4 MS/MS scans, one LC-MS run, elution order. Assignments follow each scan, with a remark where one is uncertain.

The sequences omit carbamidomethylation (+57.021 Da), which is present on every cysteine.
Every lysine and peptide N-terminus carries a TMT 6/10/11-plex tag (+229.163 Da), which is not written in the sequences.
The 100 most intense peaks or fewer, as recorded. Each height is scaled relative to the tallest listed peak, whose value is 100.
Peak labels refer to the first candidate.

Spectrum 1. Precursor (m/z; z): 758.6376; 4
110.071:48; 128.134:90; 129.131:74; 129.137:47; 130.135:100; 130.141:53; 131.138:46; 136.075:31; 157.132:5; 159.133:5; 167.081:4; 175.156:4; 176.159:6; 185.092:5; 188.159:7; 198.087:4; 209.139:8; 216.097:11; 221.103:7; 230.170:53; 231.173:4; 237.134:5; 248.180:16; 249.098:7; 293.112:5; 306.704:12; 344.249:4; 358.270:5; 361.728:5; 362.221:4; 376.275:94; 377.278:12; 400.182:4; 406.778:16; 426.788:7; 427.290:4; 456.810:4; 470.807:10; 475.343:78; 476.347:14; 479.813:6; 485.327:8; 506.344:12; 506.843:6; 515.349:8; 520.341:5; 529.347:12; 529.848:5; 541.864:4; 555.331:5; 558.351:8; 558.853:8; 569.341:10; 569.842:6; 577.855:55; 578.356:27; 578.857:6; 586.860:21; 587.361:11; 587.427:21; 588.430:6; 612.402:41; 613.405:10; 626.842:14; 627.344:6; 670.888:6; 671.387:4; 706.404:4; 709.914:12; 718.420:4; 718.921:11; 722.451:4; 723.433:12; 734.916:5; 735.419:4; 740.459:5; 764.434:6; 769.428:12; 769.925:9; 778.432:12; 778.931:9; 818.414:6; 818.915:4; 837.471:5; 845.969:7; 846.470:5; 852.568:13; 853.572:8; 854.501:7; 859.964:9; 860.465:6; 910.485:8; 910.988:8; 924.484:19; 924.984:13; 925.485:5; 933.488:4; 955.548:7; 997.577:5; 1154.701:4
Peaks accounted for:
376.275: y1
475.343: y2
612.402: y3
306.704: y3++
740.459: y4
854.501: y5
955.548: y6
479.813: b4++
529.347: b5++
586.860: b6++
722.451: y4-H2O
723.433: y4-NH3
362.221: y4-NH3++
837.471: y5-NH3
406.778: b3-H2O++
470.807: b4-H2O++
520.341: b5-H2O++
1154.701: b6-H2O
577.855: b6-H2O++
670.888: b8-H2O++
706.404: b9-H2O++
734.916: b10-H2O++
778.432: b11-H3PO4++
818.414: b11-H2O++
859.964: b12-H3PO4++
924.484: b13-H3PO4++
198.087: int. SQ-H2O
209.139: int. HV-CO
216.097: int. SQ
237.134: int. HV
293.112: int. YE
400.182: int. QVN[Deamidated]G
110.071: imm(H)
136.075: imm(Y)
230.170: tag ion
128.134: reporter
129.131: reporter
129.137: reporter
130.135: reporter
130.141: reporter
131.138: reporter
231.173: tag ion isotope
377.278: y1 isotope
476.347: y2 isotope
529.848: b5++ isotope
578.356: b6-H2O++ isotope
578.857: b6-H2O++ 2nd isotope
587.361: b6++ isotope
613.405: y3 isotope
671.387: b8-H2O++ isotope
735.419: b10-H2O++ isotope
778.931: b11-H3PO4++ isotope
818.915: b11-H2O++ isotope
860.465: b12-H3PO4++ isotope
924.984: b13-H3PO4++ isotope
925.485: b13-H3PO4++ 2nd isotope
Best candidate: RKSQVN[Deamidated]GEAGS[Phospho]YEMTNQHVK
Confidence: 90%
Other candidates: n/a
Chemical formula: C117[13C]12H211N33[15N]3O43PS | Protein's organism: Homo sapiens | Residues the ladder does not order: R1-Q4, G7-M14

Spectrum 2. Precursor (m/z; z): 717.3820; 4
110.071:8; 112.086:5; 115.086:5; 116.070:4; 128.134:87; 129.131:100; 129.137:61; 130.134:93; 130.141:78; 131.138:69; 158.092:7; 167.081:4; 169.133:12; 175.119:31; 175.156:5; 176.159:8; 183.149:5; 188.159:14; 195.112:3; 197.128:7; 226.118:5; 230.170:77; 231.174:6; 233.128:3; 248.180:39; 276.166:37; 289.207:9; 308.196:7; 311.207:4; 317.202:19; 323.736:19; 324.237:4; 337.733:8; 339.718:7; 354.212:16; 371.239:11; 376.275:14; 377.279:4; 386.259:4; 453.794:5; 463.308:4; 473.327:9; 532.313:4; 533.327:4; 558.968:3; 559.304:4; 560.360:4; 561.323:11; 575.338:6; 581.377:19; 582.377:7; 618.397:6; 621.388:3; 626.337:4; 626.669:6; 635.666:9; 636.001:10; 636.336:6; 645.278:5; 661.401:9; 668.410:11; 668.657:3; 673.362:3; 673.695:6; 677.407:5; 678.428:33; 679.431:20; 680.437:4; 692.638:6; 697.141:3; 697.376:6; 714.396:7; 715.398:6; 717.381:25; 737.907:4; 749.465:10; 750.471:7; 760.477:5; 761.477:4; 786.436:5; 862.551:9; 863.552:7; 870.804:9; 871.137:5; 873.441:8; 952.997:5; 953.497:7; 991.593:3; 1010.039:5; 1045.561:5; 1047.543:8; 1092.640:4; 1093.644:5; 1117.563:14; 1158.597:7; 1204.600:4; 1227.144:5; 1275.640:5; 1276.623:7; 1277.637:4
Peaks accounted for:
175.119: y1
371.239: y3
581.377: y5
678.428: y6
339.718: y6++
749.465: y7
862.551: y8
991.593: y9
1092.640: y10
317.202: b1
337.733: b2++
386.259: b3++
532.313: b5++
158.092: y1-NH3
354.212: y3-NH3
661.401: y6-NH3
737.907: b9-NH3++
952.997: b13-H3PO4++
289.207: a1
308.196: int. PPL
112.086: imm(R-NH3)
230.170: tag ion
128.134: reporter
129.131: reporter
129.137: reporter
130.134: reporter
130.141: reporter
131.138: reporter
231.174: tag ion isotope
582.377: y5 isotope
679.431: y6 isotope
680.437: y6 2nd isotope
750.471: y7 isotope
863.552: y8 isotope
953.497: b13-H3PO4++ isotope
1093.644: y10 isotope
Best candidate: SKPYEGSQRNS[Phospho]TELAPPLPVR at M+2
Confidence: 35%
Other candidates: SKPYEGSQRN[Deamidated]S[Phospho]TELAPPLPVR at M+1 (prob. 25%); SKPYEGS[Phospho]QRNSTELAPPLPVR at M+2 (prob. 25%); SKPYEGSQ[Deamidated]RNS[Phospho]TELAPPLPVR at M+1 (prob. 5%)
Protein's organism: Homo sapiens

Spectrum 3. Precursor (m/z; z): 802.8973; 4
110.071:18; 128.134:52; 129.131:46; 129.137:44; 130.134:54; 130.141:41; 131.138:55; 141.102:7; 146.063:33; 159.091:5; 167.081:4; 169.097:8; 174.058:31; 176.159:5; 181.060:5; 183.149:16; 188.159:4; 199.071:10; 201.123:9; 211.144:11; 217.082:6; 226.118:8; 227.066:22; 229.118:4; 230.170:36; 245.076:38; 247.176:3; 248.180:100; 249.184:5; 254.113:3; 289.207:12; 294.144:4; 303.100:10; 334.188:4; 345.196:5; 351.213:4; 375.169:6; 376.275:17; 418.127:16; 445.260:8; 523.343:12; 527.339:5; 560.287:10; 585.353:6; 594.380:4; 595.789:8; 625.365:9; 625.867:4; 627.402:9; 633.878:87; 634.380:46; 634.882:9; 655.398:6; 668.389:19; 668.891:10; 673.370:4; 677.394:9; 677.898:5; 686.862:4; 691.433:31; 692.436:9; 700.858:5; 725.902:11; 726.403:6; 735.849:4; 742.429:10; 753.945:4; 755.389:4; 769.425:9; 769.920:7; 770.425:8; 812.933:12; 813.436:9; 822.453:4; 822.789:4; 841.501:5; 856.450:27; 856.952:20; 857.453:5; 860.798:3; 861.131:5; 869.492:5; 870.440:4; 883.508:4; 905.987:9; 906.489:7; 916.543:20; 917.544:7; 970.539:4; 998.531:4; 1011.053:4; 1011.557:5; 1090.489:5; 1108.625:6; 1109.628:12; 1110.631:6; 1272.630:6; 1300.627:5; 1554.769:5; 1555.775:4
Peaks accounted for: none made
Best candidate: no reliable match

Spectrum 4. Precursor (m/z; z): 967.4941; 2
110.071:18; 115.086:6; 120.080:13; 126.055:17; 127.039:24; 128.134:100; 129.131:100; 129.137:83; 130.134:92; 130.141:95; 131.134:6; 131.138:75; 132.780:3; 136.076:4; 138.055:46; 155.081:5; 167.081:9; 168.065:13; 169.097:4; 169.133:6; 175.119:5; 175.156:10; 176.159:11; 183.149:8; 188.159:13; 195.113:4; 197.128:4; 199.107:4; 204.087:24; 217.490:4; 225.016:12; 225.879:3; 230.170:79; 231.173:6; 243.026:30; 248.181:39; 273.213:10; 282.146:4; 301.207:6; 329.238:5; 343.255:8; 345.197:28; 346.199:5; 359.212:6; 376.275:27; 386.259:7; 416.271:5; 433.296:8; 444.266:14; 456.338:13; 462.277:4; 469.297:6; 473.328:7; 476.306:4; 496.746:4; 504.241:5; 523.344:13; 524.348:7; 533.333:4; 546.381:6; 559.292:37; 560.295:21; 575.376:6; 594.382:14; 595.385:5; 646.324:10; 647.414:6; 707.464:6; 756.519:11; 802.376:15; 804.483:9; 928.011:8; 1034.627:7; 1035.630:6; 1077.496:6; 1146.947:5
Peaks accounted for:
376.275: y1
523.344: y2
594.382: y3
707.464: y4
1034.627: y7
345.197: b1
444.266: b2
559.292: b3
802.376: b6-H3PO4
416.271: a2
120.080: imm(F)
230.170: tag ion
128.134: reporter
129.131: reporter
129.137: reporter
130.134: reporter
130.141: reporter
131.134: reporter
131.138: reporter
231.173: tag ion isotope
346.199: b1 isotope
524.348: y2 isotope
560.295: b3 isotope
595.385: y3 isotope
1035.630: y7 isotope
Best candidate: DVN[Deamidated]S[Phospho]SSPVMLAFK
Confidence: 90%
Other candidates: n/a
Chemical formula: C77[13C]8H139N16[15N]2O28PS | Protein's organism: Homo sapiens | Residues the ladder does not order: S4-S6, P7-M9

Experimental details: Source species: Homo sapiens. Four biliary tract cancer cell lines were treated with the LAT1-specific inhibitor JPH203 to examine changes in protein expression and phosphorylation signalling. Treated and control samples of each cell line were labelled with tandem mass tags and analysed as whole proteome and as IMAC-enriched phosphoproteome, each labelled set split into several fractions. Recorded for this sample: strain: KKU-213; material: biliary tract cancer cells; extract: IMAC phosphopeptide enrichment. Digestion was done with trypsin. Analysis was carried out on Q Exactive.